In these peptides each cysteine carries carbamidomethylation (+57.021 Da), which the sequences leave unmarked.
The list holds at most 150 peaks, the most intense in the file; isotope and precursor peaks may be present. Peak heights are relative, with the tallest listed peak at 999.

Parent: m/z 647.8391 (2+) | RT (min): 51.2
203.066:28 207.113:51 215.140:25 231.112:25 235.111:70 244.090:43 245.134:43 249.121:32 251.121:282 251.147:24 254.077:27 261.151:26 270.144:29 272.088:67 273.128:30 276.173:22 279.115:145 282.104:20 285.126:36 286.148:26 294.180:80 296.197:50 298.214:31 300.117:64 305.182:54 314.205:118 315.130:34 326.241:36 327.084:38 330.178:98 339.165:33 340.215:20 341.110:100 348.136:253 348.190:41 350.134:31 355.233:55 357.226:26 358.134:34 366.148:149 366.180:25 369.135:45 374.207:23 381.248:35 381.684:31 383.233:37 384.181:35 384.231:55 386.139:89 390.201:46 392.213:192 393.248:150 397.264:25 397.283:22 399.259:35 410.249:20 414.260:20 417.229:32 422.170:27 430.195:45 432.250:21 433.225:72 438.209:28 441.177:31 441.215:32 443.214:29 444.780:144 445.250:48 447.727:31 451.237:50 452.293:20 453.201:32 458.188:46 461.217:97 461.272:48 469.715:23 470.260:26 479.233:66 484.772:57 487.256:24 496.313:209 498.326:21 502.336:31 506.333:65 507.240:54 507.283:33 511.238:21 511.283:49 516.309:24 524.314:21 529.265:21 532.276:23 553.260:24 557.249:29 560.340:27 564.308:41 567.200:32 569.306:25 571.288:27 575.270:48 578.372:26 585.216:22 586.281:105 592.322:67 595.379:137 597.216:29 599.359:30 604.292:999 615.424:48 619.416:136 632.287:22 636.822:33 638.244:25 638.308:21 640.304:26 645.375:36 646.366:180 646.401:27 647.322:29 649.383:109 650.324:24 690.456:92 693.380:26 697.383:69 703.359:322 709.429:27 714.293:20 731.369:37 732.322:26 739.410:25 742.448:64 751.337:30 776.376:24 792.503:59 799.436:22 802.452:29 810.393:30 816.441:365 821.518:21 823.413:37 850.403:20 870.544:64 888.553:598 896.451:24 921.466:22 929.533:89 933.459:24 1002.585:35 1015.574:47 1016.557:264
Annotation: 251.121: a(2), 279.115: b(2), 296.197: internal SIL-H2O, 300.117: internal PDS, 305.182: y(3), 314.205: internal SIL, 326.241: internal ILV, 330.178: internal FSI-H2O, 348.136: b(3)-H2O, 348.190: internal FSI, 366.148: b(3), 374.207: y(4)-H2O, 392.213: y(4), 451.237: a(4), 458.188: internal PDSSA, 461.217: b(4)-H2O, 461.272: internal FSIL, 479.233: b(4), 507.240: y(5), 586.281: y(6)-H2O, 592.322: b(5), 604.292: y(6), 703.359: y(7), 816.441: y(8), 929.533: y(9), 1016.557: y(10)
Interpretation: MFSILVPDSSAK, probability 0.99
Mods: none
Elemental formula: C58H95N13O18S
Calculated monoisotopic mass: 1293.6639 Da
Matched intensity: 42%
Cleavages seen: 8 of 11
Protein match: Vacuolar-sorting protein BRO1 (BRO1, F4HXZ1)
Species: Arabidopsis thaliana
Order not fixed by the main ion series: M1-F2, S10-K12
Apparently also in the isolation window: SDSNPTALLVFK, charge 2, m/z 646.35; its peaks: 203.066: b(2), 294.180: y(2), 393.248: y(3), 506.333: y(4), 619.416: y(5), 690.456: y(6), 888.553: y(8)

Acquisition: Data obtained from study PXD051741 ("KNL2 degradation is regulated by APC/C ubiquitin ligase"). Sample: Arabidopsis thaliana. Sample details: extract: IgG bead affinity purification, in-gel tryptic digest. Digest: trypsin. Which instrument? maXis.